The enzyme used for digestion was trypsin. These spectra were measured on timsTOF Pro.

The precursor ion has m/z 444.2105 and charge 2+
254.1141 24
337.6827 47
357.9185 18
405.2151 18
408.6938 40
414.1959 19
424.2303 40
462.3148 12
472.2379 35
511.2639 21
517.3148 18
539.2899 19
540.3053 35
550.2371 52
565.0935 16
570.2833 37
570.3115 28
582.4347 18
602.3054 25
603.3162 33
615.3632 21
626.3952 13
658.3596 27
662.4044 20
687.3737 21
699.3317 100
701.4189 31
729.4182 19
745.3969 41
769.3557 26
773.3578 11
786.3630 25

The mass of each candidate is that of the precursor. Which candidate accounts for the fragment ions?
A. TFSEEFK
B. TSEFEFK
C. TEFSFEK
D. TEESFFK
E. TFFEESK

B, namely TSEFEFK. The counts of b and y ions that match are 1 for A, 3 for B, 1 for C, 1 for D and 1 for E.

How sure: fairly confident, 95%
Ions assigned: 405.22 [y3-H2O+], 570.28 [y4+], 699.33 [y5+], 786.36 [y6+]